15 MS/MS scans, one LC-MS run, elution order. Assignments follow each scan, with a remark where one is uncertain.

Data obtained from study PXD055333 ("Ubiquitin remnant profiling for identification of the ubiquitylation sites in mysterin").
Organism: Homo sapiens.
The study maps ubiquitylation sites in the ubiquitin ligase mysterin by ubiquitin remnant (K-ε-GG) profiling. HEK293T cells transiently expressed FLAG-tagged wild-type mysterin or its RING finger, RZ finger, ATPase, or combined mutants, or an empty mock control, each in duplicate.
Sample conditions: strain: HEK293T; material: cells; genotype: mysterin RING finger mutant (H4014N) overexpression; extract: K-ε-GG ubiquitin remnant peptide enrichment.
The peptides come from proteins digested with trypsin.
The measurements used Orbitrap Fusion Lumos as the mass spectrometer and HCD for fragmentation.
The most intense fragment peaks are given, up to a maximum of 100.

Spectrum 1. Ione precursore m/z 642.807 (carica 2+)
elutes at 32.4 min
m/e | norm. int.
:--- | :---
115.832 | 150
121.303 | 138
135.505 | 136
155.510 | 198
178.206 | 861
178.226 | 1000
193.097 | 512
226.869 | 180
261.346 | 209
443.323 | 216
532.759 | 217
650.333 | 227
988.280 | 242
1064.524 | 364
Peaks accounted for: 193.097 -> a2, 532.759 -> y9(2+), 650.333 -> y6, 1064.524 -> y9
Interpretation: GYGDK(gg)TEATTK 0.60

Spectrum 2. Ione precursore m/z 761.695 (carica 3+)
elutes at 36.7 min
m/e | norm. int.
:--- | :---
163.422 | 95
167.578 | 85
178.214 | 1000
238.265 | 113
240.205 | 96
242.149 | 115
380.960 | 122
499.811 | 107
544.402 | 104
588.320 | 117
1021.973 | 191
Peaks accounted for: 242.149 -> b2, 588.320 -> y5
Interpretation: LQQQQRPEDAEDGAEGGGK(gg)R 0.60

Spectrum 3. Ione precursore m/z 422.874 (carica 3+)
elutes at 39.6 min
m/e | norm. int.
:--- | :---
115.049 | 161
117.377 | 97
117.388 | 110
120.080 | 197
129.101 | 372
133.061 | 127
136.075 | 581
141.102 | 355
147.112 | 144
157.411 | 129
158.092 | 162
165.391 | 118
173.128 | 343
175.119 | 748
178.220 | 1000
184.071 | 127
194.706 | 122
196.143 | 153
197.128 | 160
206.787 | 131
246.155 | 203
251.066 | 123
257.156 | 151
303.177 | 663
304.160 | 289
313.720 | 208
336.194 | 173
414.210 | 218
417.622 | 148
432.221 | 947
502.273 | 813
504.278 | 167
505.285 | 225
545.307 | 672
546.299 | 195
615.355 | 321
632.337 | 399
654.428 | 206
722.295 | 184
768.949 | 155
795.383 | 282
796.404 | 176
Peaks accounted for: 136.075 -> immonium Y, 158.092 -> y1-NH3, 175.119 -> y1, 303.177 -> y2, 414.210 -> y3-H2O, 432.221 -> y3, 545.307 -> y4, 632.337 -> y5
Interpretation: DGGK(gg)YSLEQR 0.99
Cleavages seen: 5 of 9
Protein: NCK-interacting protein with SH3 domain (NCKIPSD, Q9NZQ3)
Stretches of unproven order: D1-Y5

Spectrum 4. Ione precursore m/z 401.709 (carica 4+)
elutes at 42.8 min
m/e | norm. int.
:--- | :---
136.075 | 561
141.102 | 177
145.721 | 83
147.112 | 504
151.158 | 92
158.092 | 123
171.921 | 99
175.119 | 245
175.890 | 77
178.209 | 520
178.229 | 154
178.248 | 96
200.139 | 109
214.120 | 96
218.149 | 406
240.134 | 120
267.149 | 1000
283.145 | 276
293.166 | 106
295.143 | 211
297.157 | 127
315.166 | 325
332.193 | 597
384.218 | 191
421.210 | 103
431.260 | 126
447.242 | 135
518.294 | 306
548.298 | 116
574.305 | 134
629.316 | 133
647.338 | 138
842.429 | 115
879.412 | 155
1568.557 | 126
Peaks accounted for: 136.075 -> immonium Y, 147.112 -> y1, 200.139 -> y2-H2O, 214.120 -> int VN, 218.149 -> y2, 267.149 -> a2, 295.143 -> b2, 315.166 -> y3-NH3, 332.193 -> y3, 421.210 -> int YKE, 431.260 -> y4, 518.294 -> y5, 629.316 -> y6-H2O, 647.338 -> y6
Interpretation: FFYKEK(gg)ESVNAK 0.60; else FFYK(gg)EKESVNAK 0.35
These differ only in where the modification sits.
Protein: Ubiquitin carboxyl-terminal hydrolase 14 (USP14, P54578)

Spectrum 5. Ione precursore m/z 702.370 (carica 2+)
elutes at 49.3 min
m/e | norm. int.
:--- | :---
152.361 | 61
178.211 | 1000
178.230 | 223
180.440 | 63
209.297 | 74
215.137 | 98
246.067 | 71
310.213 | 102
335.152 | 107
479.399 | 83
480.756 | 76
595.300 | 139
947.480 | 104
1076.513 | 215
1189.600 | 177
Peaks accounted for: 215.137 -> b2, 310.213 -> b3-H2O, 335.152 -> y2, 595.300 -> y8(2+), 947.480 -> y6, 1076.513 -> y7, 1189.600 -> y8
Interpretation: LTLEQK(gg)ELC(cam)R 0.90
Cleavages seen: 4 of 9
Protein: NBAS subunit of NRZ tethering complex (NBAS, A2RRP1)
Stretches of unproven order: L1-T2, Q5-L8, C9-R10

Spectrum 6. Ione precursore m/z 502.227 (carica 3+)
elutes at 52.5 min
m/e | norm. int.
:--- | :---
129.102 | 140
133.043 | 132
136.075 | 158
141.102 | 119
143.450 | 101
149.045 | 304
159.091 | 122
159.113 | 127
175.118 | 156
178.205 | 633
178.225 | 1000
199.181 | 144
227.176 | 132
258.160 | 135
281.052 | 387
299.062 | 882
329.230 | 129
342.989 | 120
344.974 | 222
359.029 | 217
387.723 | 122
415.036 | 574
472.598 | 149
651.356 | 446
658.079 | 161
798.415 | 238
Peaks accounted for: 133.043 -> immonium C(cam), 175.118 -> y1, 651.356 -> y4, 798.415 -> y5
Interpretation: LC(cam)SDAC(cam)FSK(gg)FR 0.90
Cleavages seen: 3 of 10
Protein: Zinc finger MYM-type protein 4 (ZMYM4, Q5VZL5)
Stretches of unproven order: L1-C6, S8-F10

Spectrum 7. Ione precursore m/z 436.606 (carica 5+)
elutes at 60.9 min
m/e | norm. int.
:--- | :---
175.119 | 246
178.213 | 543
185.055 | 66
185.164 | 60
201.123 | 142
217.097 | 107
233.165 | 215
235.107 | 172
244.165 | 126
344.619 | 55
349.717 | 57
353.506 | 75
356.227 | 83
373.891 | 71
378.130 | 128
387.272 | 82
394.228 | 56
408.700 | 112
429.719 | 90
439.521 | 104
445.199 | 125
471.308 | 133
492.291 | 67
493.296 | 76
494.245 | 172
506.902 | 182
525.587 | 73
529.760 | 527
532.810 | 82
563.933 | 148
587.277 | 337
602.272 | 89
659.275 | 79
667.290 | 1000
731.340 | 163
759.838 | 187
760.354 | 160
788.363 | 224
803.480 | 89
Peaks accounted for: 175.119 -> y1, 233.165 -> a2, 353.506 -> y8(3+), 356.227 -> int LK(gg), 378.130 -> int FDD, 429.719 -> y6(2+), 445.199 -> y10(3+), 494.245 -> y7(2+), 529.760 -> y8(2+), 587.277 -> y9(2+), 667.290 -> y10(2+), 788.363 -> y11(2+)
Interpretation: LFDDLK(gg)C(cam)DAERENFHR 0.90
Cleavages seen: 7 of 15
Protein: Protein unc-45 homolog A (UNC45A, Q9H3U1)
Stretches of unproven order: L1-L5, R11-H15

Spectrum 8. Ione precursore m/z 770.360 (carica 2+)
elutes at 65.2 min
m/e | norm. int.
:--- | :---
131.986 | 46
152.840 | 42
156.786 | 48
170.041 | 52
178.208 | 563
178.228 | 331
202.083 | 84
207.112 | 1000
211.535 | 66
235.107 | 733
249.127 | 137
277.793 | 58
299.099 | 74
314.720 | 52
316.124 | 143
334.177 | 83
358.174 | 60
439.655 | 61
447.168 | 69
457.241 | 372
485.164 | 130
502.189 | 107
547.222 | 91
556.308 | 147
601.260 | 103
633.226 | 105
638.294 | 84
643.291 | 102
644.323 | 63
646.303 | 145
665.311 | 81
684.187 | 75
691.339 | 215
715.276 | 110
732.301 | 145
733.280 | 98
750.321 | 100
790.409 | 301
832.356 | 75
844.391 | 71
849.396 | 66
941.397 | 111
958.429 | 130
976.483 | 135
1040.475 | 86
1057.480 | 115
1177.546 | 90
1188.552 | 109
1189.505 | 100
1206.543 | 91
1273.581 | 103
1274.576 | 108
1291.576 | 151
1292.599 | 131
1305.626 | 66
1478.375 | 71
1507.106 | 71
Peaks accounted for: 202.083 -> int SN, 207.112 -> a2, 235.107 -> b2, 249.127 -> y2, 316.124 -> int SNN, 334.177 -> b3, 358.174 -> int DK(gg), 447.168 -> int SNNM, 457.241 -> int VDK(gg), 547.222 -> y5-NH3, 556.308 -> int VDK(gg)V, 646.303 -> b11(2+), 691.339 -> b5, 732.301 -> y7-H2O, 733.280 -> y7-NH3, 750.321 -> y7, 790.409 -> b6, 832.356 -> y8-NH3, 976.483 -> b8, 1177.546 -> b10, 1188.552 -> y10-H2O, 1189.505 -> y10-NH3, 1206.543 -> y10, 1273.581 -> b11-H2O, 1274.576 -> b11-NH3, 1291.576 -> b11, 1305.626 -> y11
Interpretation: SFVDK(gg)VGESNNMV 0.99
Cleavages seen: 7 of 12
Protein: Vesicle transport protein GOT1B (GOLT1B, Q9Y3E0)
Stretches of unproven order: S1-F2, D4-K5, G7-E8, S9-N10, M12-V13

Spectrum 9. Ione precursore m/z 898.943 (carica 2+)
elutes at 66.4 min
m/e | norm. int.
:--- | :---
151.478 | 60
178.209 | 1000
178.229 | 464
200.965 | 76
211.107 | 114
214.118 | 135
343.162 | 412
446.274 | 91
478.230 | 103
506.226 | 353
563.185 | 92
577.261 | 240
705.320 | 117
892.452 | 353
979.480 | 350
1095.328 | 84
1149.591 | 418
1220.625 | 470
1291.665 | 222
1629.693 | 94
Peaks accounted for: 211.107 -> b2-H2O, 214.118 -> int VN, 343.162 -> b3, 446.274 -> y3, 478.230 -> a4, 506.226 -> b4, 577.261 -> b5, 705.320 -> b7, 892.452 -> y7, 979.480 -> y8, 1149.591 -> y10, 1220.625 -> y11, 1291.665 -> y12
Interpretation: (ac)-SVNYAAGLSPYADK(gg)GK 0.98
Cleavages seen: 8 of 15
Protein: NAD-dependent protein deacylase sirtuin-6 (SIRT6, Q8N6T7)
Stretches of unproven order: S1-N3, P10-D13, K14-K16

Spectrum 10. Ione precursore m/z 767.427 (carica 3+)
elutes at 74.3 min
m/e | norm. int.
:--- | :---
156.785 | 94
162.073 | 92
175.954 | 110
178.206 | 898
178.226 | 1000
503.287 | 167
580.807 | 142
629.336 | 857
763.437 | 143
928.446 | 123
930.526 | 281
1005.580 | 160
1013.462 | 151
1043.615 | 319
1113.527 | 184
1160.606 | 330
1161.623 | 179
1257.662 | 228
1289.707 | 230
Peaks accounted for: 580.807 -> y10(2+), 629.336 -> y11(2+), 930.526 -> b8, 1043.615 -> b9, 1160.606 -> y10, 1257.662 -> y11
Interpretation: KPELVISYLPPGMASK(gg)INTK 0.35; else KPELVISYLPPGMASKINTK(gg) 0.20
These differ only in where the modification sits.

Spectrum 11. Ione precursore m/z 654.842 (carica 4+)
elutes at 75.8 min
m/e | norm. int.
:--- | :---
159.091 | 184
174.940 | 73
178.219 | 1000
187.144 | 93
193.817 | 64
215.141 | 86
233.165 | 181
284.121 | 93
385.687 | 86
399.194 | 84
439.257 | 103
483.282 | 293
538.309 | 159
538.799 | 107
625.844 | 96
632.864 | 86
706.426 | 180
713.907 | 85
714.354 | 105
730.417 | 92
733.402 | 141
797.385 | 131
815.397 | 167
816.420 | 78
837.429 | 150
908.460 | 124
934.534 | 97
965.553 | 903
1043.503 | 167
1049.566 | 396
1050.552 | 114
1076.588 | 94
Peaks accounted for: 187.144 -> int TL-CO, 215.141 -> int TL, 399.194 -> b6-H2O(2+), 483.282 -> y9(2+), 538.309 -> y10-H2O(2+), 538.799 -> y10-NH3(2+), 706.426 -> y6-H2O, 713.907 -> y13(2+), 714.354 -> b5, 797.385 -> b6-H2O, 815.397 -> b6, 965.553 -> y9, 1043.503 -> b8, 1076.588 -> y10-NH3
Interpretation: LK(gg)DDQTLDFYGIQPGSTVHVLR 0.60

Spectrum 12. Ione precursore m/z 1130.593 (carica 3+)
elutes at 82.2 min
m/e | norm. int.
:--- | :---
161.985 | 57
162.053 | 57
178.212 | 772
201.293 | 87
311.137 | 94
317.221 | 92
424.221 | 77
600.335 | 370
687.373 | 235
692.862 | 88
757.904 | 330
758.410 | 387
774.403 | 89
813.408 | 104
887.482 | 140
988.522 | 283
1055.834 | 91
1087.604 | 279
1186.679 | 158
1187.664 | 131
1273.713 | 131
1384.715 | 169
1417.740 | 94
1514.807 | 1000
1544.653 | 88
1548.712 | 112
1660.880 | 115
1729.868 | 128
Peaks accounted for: 311.137 -> int FY, 317.221 -> y3, 424.221 -> int LFY, 600.335 -> y6, 687.373 -> y7, 692.862 -> b11(2+), 757.904 -> y16(2+), 758.410 -> y16(2+)+i, 774.403 -> b12(2+), 813.408 -> y17-NH3(2+), 887.482 -> y9, 988.522 -> y10, 1087.604 -> y11, 1186.679 -> y12, 1273.713 -> y13, 1384.715 -> b11, 1417.740 -> y15, 1514.807 -> y16, 1660.880 -> b13, 1729.868 -> y18
Interpretation: IAPTK(gg)NEQQLFYISQPGSSVVTSLSPGEAVK 0.90
Cleavages seen: 13 of 30
Protein: Double-strand break repair protein MRE11 (MRE11, P49959)
Stretches of unproven order: I1-F11, S14-Q15, G17-S18, S23-L24, P26-E28, A29-K31

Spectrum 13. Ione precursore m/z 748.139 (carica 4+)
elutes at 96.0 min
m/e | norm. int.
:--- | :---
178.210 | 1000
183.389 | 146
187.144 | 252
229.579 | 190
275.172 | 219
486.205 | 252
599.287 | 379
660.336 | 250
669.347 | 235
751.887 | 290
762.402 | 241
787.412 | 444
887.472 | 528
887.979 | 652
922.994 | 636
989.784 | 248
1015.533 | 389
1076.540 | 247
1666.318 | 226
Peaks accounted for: 275.172 -> y2, 486.205 -> b4-NH3, 599.287 -> b5-NH3, 669.347 -> b6-H2O, 751.887 -> y13(2+), 787.412 -> y14(2+), 887.472 -> y16(2+), 887.979 -> y16(2+)+i, 922.994 -> y17(2+), 1076.540 -> y9
Interpretation: QM(ox)INLAESK(gg)ASLAAILEHSLFSTEQK 0.60

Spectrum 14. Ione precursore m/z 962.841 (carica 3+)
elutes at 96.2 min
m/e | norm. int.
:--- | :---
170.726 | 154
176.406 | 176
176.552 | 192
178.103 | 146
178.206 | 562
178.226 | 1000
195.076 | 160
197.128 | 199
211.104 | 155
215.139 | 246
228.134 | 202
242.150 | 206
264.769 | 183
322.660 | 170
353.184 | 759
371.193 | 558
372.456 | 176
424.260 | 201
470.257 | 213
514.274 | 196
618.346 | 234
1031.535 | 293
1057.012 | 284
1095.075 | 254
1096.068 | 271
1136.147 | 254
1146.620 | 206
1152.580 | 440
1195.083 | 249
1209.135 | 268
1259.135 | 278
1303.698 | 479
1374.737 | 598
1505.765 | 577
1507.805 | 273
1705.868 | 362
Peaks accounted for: 215.139 -> a2, 228.134 -> int QV, 242.150 -> int LQ, 353.184 -> b3-H2O, 371.193 -> b3, 470.257 -> b4, 1095.075 -> y19(2+), 1152.580 -> y20(2+), 1209.135 -> y21(2+), 1303.698 -> y10, 1374.737 -> y11, 1505.765 -> y12, 1705.868 -> y14
Interpretation: ELQVLDGANIQSIMASEKQVNILMK(gg) 0.85
Cleavages seen: 8 of 24
Protein: Exocyst complex component 1 (EXOC1, Q9NV70)
Stretches of unproven order: E1-Q3, G7-Q11, S12-I13, S16-K25

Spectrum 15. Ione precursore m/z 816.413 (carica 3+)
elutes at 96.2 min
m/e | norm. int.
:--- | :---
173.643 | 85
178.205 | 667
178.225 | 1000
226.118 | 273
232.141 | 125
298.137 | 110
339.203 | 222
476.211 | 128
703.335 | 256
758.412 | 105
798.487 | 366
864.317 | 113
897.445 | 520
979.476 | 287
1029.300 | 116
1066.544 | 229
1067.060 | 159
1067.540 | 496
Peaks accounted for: 232.141 -> y2, 298.137 -> b3-H2O, 339.203 -> int LPQ, 476.211 -> y4, 703.335 -> y6, 897.445 -> y14(2+), 979.476 -> y8, 1066.544 -> y17(2+)
Interpretation: DSLPQLPK(gg)AFEQYLNLEDGR 0.90
Cleavages seen: 6 of 19
Protein: TBC1 domain family member 7 (TBC1D7, Q9P0N9)
Stretches of unproven order: D1-L3, P4-L6, P7-Q12, Y13-L14, N15-L16, E17-D18, G19-R20